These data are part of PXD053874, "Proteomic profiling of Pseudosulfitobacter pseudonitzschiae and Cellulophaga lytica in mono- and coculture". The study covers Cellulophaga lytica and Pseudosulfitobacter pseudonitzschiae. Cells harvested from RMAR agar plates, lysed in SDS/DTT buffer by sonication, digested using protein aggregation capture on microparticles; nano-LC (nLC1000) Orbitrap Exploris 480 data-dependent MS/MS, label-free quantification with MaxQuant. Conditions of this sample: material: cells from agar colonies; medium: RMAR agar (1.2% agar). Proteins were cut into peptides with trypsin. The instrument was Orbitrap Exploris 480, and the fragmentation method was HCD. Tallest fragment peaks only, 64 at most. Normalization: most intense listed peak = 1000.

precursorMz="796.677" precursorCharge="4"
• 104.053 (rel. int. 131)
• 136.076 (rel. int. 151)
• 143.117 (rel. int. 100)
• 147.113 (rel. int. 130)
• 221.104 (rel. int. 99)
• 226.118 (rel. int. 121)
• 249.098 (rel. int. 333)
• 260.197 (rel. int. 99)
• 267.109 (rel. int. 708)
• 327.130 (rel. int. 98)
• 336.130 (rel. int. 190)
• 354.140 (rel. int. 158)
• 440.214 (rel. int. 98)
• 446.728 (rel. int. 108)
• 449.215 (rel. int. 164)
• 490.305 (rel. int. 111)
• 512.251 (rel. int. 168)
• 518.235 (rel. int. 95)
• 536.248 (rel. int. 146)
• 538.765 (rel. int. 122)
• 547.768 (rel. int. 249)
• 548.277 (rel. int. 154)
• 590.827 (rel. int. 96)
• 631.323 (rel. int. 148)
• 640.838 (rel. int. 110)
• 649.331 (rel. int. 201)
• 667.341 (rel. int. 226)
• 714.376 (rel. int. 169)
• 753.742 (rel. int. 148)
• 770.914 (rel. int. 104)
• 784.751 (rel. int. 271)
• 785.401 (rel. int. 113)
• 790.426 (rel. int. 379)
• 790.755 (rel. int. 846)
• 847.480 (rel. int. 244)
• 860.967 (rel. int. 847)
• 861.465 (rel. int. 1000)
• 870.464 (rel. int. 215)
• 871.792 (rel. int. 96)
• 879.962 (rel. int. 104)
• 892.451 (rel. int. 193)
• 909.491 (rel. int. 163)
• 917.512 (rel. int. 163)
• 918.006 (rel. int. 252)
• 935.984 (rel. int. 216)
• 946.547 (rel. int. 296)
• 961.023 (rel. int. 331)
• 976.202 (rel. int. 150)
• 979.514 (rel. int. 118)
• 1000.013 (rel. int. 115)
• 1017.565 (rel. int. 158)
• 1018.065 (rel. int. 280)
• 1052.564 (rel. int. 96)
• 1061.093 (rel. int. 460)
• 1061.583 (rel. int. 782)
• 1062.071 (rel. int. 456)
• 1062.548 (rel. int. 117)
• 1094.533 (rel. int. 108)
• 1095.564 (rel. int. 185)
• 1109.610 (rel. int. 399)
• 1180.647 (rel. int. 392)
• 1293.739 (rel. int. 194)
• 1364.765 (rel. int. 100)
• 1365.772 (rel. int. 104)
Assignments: 147.113 = y1+ +K | 260.197 = y2+ +I | 879.962 = y17++ | 979.514 = y19++ +AQ | 871.792 = y25+++ | 909.491 = y26+++ +I | 976.202 = y28+++ +SI | 327.130 = b3-H2O+ | 440.214 = b4-H2O+ | 1095.564 = b10-H2O+ | 640.838 = b12-NH3++
Assignment: EQSIIEGDKIIAQAQATIESEKNAAVADIK
Certainty: uncertain
Other possibilities: none in contention
Further peaks fit a co-eluting peptide: EHSLSLPQMALAYVNSRPFVK/3 at m/z 796.42, with 267.109 = b2+ | 354.140 = b3+ | 490.305 = y4+ | 667.341 = b6+ | 847.480 = y7+ | 892.451 = b8+ | 946.547 = y8+ | 1094.533 = b10+ | 1109.610 = y9+ | 1180.647 = y10+ | 1293.739 = y11+ | 1364.765 = y12+